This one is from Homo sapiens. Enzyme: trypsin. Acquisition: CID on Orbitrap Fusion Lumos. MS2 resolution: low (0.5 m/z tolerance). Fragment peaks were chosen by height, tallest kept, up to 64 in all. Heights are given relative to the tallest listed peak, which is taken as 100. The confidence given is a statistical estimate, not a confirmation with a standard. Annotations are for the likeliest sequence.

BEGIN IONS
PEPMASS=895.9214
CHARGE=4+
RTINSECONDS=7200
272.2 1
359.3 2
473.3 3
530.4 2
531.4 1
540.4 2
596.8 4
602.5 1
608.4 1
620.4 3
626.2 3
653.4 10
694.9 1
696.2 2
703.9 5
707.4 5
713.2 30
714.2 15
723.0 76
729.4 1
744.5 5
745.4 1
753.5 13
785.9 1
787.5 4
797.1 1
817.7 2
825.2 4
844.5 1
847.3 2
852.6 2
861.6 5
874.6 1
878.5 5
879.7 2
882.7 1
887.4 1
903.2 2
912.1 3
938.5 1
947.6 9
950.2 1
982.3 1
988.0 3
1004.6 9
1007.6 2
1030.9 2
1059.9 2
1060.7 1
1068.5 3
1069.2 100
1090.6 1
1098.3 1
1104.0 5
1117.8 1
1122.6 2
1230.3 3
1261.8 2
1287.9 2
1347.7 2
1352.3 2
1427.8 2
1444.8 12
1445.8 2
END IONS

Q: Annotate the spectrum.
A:
y3 359.3
b7++ 540.4
b8++ 596.8
y5 620.4
b9++ 653.4
b10++ 703.9
y6 707.4
y13++ 723.0
b11++ 753.5
y14++ 787.5
y8 878.5
y8 13C 879.7
b14++ 912.1
b15++ or b6-NH3 947.6
b16++ 1004.6
y9 1007.6
b17++ 1069.2
b20++ 1230.3
b21++ 1287.9
y12 1347.7
y13 1444.8
y13 13C 1445.8

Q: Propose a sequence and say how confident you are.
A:
* (tmt)-RDNSDFDLLTVSETANEPPQDEGNSFNSPR: near certain, 99%